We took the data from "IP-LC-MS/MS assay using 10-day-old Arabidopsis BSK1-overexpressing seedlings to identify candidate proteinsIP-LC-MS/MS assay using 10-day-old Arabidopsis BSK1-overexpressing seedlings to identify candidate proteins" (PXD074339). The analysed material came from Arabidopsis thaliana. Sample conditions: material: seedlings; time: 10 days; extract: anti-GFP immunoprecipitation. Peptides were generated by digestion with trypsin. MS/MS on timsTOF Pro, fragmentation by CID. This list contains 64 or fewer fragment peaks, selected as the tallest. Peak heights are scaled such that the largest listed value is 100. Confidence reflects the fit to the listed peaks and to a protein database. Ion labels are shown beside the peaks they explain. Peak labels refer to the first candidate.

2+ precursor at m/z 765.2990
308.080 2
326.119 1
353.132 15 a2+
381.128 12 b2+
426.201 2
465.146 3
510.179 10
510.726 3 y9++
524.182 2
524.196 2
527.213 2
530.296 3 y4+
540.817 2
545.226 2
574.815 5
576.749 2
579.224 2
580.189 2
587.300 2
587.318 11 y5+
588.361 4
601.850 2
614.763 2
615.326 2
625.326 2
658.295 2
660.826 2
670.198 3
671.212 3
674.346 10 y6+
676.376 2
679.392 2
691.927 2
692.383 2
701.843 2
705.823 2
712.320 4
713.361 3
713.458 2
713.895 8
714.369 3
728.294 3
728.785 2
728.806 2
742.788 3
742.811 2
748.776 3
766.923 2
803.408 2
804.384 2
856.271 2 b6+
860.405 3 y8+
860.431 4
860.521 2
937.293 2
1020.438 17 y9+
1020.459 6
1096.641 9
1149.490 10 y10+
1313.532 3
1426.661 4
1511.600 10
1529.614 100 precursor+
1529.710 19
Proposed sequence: [Carbamidomethyl]-C[Carbamidomethyl]YEC[Carbamidomethyl]GESGHFAR, 40%